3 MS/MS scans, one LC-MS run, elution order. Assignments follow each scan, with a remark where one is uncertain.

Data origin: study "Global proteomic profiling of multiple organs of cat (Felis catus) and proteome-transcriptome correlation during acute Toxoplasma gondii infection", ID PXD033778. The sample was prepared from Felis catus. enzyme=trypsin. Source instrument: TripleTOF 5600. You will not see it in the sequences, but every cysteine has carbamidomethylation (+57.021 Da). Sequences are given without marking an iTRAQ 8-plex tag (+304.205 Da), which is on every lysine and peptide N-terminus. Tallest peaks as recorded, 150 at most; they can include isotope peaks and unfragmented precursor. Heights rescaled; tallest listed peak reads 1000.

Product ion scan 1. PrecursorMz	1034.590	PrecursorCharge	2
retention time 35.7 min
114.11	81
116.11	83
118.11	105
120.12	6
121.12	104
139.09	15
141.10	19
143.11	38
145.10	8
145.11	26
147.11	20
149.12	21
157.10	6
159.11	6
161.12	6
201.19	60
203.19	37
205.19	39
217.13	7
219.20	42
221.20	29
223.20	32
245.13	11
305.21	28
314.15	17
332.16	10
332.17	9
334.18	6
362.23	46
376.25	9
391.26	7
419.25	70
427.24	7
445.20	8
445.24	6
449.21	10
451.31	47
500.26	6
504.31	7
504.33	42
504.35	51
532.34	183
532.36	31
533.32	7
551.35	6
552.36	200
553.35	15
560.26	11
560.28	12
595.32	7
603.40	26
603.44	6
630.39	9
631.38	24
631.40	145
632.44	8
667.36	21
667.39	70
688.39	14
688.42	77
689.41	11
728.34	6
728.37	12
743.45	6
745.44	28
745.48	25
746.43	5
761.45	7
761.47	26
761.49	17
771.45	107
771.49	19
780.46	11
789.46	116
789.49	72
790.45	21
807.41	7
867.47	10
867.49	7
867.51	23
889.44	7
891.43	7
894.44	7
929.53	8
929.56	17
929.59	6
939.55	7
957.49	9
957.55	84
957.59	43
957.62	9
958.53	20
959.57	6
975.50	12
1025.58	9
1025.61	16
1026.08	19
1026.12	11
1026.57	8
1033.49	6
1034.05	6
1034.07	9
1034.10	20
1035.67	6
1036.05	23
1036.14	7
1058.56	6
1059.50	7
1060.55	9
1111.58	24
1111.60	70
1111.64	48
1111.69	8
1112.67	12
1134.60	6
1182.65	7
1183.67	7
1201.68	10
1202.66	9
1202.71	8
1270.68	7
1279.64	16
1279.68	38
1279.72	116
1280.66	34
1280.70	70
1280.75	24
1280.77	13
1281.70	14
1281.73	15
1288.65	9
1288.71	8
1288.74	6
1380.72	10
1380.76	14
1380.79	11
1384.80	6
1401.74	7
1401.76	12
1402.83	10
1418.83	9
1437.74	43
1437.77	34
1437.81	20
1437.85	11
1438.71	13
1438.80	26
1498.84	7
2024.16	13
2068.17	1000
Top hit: GGLVGTPAPFSIDTK, probability 99%
Modifications: only the fixed ones
Theoretical neutral mass: 2067.1826 Da
Backbone bonds with an ion: 13 of 14
Order not shown by the fragments: P9-F10
Interpreted peaks: 114.11: reporter | 116.11: reporter | 118.11: reporter | 120.12: reporter | 305.21: cleaved tag | 314.15: int. PFS-H2O | 332.16: int. PFS | 362.23: b1 | 391.26: a2 | 419.25: b2 | 445.24: int. PFSI | 451.31: y1 | 504.35: a3 | 532.34: b3 | 552.36: y2 | 631.40: b4 | 667.39: y3 | 688.42: b5 | 771.45: b6-H2O | 780.46: y4 | 789.49: b6 | 867.51: y5 | 929.56: a8 | 939.55: b8-H2O | 957.55: b8 | 1025.58: precursor-H2O²⁺ | 1026.08: precursor-NH3²⁺ | 1111.64: y7 | 1182.65: y8 | 1183.67: b10-H2O | 1201.68: b10 | 1270.68: b11-H2O | 1279.72: y9 | 1288.71: b11 | 1380.76: y10 | 1437.77: y11 | 2068.17: precursor

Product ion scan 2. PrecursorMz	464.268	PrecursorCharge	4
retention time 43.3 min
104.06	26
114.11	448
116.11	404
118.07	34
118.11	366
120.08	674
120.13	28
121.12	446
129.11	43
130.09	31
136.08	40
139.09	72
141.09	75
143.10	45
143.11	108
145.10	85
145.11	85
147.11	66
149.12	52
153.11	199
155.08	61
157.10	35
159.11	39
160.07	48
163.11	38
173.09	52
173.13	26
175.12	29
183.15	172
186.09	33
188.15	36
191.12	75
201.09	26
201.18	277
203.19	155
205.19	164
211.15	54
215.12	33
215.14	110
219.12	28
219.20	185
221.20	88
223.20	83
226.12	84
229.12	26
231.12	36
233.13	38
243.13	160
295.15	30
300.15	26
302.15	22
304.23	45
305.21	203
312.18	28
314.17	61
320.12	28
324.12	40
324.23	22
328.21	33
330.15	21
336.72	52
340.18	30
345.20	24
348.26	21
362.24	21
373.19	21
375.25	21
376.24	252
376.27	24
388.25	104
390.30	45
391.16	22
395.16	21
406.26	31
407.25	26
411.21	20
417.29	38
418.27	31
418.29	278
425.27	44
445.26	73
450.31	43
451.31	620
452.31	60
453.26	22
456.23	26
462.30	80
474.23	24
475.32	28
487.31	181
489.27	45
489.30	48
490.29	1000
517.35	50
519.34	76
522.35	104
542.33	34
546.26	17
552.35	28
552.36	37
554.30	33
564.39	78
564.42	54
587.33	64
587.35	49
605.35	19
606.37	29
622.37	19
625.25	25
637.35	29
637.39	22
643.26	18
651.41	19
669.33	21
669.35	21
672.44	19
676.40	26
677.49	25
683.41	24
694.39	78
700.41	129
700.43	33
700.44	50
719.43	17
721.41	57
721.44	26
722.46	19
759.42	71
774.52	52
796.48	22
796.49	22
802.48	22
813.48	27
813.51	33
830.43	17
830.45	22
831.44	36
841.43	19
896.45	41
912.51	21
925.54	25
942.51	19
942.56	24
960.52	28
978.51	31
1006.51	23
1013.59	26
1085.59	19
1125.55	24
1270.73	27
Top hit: LVVITQNIDELHR, probability 70%; alternatively other, probability 30%
Interpreted peaks: 114.11: reporter | 116.11: reporter | 118.11: reporter | 175.12: y1 | 295.15: y2-NH3 | 305.21: cleaved tag | 312.18: y2 | 390.30: a1 | 418.29: b1 | 554.30: y4 | 669.33: y5 | 669.35: y11²⁺ | 896.45: y7 | 1006.51: y8-H2O

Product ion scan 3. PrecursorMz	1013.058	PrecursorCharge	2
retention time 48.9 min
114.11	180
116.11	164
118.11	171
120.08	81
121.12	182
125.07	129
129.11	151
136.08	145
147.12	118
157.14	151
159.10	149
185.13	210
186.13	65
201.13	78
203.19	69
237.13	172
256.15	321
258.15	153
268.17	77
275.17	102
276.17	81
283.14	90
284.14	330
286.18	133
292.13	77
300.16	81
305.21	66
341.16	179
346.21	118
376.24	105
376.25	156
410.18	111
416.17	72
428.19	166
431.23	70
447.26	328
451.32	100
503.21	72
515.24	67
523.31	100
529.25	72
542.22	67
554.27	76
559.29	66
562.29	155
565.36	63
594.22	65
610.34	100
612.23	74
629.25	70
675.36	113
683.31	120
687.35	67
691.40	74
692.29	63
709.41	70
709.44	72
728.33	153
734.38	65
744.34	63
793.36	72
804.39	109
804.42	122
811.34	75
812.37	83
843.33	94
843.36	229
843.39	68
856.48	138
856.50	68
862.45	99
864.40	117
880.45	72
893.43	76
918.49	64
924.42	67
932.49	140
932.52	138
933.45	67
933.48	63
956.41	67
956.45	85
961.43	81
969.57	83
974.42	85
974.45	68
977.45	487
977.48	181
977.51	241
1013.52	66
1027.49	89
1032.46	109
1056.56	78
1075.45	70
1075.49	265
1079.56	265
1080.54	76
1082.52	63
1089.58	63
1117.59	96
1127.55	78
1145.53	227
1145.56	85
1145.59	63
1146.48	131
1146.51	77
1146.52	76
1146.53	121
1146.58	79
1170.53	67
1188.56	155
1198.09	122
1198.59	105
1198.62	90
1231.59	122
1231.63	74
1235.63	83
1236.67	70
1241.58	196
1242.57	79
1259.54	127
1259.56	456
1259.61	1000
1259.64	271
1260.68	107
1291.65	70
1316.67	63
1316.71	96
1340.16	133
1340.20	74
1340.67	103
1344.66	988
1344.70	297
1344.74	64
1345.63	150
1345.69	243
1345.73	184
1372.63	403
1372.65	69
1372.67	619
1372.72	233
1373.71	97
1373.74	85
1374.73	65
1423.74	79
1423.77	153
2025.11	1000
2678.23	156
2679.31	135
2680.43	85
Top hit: AFSVFLFNTENK, probability 90%
Modifications: only the fixed ones
Theoretical neutral mass: 2024.1192 Da
Backbone bonds with an ion: 8 of 11
Order not shown by the fragments: F7-E10
Interpreted peaks: 114.11: reporter | 116.11: reporter | 118.11: reporter | 376.25: b1 | 451.32: y1 | 523.31: b2 | 565.36: y2 | 610.34: b3 | 691.40: b4-H2O | 709.41: b4 | 856.48: b5 | 969.57: b6 | 1056.56: y6 | 1316.71: y8 | 2025.11: precursor